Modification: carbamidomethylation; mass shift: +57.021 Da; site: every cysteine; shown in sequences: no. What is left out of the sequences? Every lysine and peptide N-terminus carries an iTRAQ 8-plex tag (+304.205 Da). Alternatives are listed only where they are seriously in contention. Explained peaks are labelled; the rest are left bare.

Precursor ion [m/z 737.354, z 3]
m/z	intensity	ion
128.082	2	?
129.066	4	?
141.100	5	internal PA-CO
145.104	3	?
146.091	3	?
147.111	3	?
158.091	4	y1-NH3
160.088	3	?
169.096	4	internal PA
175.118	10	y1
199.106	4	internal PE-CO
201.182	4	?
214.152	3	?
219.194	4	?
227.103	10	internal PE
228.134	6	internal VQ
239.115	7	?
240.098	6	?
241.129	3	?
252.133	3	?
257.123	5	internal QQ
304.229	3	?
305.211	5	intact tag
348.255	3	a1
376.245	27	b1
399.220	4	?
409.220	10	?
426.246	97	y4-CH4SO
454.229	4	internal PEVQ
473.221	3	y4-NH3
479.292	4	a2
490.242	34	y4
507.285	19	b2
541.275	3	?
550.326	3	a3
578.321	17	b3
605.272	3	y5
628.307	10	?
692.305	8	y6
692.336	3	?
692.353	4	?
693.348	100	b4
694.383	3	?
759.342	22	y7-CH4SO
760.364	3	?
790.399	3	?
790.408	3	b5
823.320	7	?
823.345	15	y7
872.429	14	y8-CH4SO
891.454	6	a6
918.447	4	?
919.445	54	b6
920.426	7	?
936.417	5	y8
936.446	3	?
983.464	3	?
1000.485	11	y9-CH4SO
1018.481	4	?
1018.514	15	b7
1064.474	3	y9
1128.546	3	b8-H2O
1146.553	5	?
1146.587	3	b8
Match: AMADPEVQQIMSDPAM[Oxidation]R [near certain]
PTMs: oxidation on M16; Monoisotopic mass: 2209.0484 Da; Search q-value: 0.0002; Neutral mass: 2209.040 Da

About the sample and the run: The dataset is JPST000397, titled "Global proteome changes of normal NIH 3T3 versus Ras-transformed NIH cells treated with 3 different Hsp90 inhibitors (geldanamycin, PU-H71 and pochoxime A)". The biological material was derived from Mus musculus. Sample conditions: material: cultured fibroblast cells; time: 24 h treatment; medium: DMEM with 10% fetal bovine serum; mixed in run: normal NIH-3T3 and Ras-transformed NIH-3T3 cells treated with vehicle (DMSO), geldanamycin, PU-H71 or pochoxime A. The protease here was trypsin. Measurements were performed with TripleTOF 5600 as the instrument.